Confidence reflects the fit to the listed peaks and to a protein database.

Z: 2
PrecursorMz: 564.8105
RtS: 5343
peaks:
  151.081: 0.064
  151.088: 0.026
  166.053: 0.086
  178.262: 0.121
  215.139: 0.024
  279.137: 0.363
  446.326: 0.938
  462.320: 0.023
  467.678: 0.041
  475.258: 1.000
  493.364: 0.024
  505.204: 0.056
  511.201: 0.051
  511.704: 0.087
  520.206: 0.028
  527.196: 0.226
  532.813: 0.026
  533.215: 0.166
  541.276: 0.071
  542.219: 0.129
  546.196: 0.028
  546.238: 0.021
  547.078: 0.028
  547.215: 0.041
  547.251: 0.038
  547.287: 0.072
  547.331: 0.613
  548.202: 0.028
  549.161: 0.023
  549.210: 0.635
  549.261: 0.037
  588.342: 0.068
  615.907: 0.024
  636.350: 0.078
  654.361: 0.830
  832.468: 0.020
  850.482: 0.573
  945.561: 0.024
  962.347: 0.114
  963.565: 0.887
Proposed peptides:
#1 IPWGSIPVLM[Oxidation] (highly likely, 90%)
Precursor error: +1.4 ppm
Share of listed intensity explained: 52%
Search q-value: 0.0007
Species: Homo sapiens
Identified fragments:
y1: 166.053
y2: 279.137
y4: 475.258
y5: 588.342
b5: 541.276
b6: 654.361
b8: 850.482
b9: 963.565
y2-CH4SO: 215.139
b6-H2O: 636.350
b8-H2O: 832.468
b9-H2O: 945.561
precursor-CH4SO++: 532.813

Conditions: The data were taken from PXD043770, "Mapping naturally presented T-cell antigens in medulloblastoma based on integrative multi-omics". Sampled organism(s): Homo sapiens. Sample conditions: material: brain tumor tissue; clinical group: medulloblastoma; extract: HLA class I immunoprecipitation (W6/32). The spectra come from peptides that were not subjected to protease digestion. Acquisition: CID on Orbitrap Fusion Lumos.